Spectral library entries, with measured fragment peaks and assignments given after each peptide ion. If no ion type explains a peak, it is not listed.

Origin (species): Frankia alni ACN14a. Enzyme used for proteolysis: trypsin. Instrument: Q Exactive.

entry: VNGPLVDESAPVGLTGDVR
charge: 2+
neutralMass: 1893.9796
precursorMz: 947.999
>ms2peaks
(1527.805, 5) = y15
(1414.717, 30) = y14
(1315.649, 100) = y13
(1298.632, 5) = y13-NH3
(1297.640, 4) = y13-H2O
(1200.621, 31) = y12
(1182.609, 5) = y12-H2O
(1071.579, 39) = y11
(984.546, 28) = y10
(913.510, 95) = y9
(812.928, 5) = y16^2
(717.392, 16) = y7
(563.320, 7) = b6-NH3
(547.283, 15) = y5
(481.277, 10) = b5
(464.250, 26) = b5-NH3
(453.282, 6) = a5
(446.237, 8) = y4
(425.240, 7) = int PLVD
(382.210, 6) = int NGPL
(367.234, 5) = int GPLV
(310.213, 5) = int PLV
(274.187, 55) = y2
(268.165, 14) = int GPL
(245.076, 5) = int DE
(211.144, 9) = int PL
(183.150, 7) = int PL-CO
(175.119, 10) = y1
(155.082, 7) = int GP
Chance of being right: 0.99

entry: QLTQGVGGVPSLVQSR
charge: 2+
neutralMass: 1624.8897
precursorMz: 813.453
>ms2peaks
(1384.756, 22) = y14
(1283.717, 15) = y13
(1155.648, 45) = y12
(1098.628, 19) = y11
(999.558, 100) = y10
(942.536, 23) = y9
(885.515, 8) = y8
(804.447, 27) = p-H2O^2
(786.447, 100) = y7
(610.321, 6) = b6-NH3
(511.251, 23) = b5-NH3
(489.277, 6) = y4
(453.248, 7) = b4-H2O
(390.211, 9) = y3
(343.197, 12) = b3
(326.169, 8) = b3-NH3
(325.187, 12) = b3-H2O
(287.135, 8) = int TQG
(242.150, 16) = b2
(230.113, 13) = int TQ
(224.140, 8) = b2-H2O
(214.155, 21) = a2
(197.128, 11) = int VP
(175.119, 19) = y1
Chance of being right: 0.99

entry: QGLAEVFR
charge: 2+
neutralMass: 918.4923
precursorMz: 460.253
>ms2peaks
(791.438, 8) = y7
(734.419, 15) = y6
(621.336, 51) = y5
(550.298, 39) = y4
(532.290, 6) = y4-H2O
(481.243, 6) = b5-H2O
(451.248, 81) = p-H2O^2
(421.256, 36) = y3
(353.183, 7) = b4-NH3
(322.187, 18) = y2
(305.160, 9) = y2-NH3
(299.171, 6) = b3
(282.144, 23) = b3-NH3
(281.161, 8) = b3-H2O
(229.118, 13) = int EV
(201.123, 87) = int EV-CO
(186.087, 11) = b2
(175.119, 32) = y1
(169.061, 8) = b2-NH3
(168.077, 31) = b2-H2O
(158.092, 9) = a2
(120.081, 20) = immonium F
(101.071, 12) = a1
(86.097, 100) = immonium L/I
(84.045, 10) = immonium E-H2O
(72.081, 11) = immonium V
Chance of being right: 0.99

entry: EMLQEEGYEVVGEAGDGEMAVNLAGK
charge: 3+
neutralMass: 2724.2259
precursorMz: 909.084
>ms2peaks
(1418.661, 38) = y15
(1232.594, 38) = y13
(1208.514, 44) = b10
(1161.558, 100) = y12
(1109.445, 71) = b9
(1104.536, 33) = y11
(989.510, 61) = y10
(980.404, 31) = b8
(932.493, 18) = y9
(803.446, 62) = y8
(760.320, 18) = b6
(672.404, 59) = y7
(631.273, 17) = b5
(613.265, 17) = b5-H2O
(601.368, 48) = y6
(502.300, 76) = y5
(388.255, 28) = y4
(286.139, 20) = int VGE
(275.171, 60) = y3
(261.090, 25) = b2
(258.109, 39) = int QE
(242.150, 28) = int LQ
(204.135, 58) = y2
(201.087, 21) = int EA
(187.072, 50) = int EG
Chance of being right: 0.99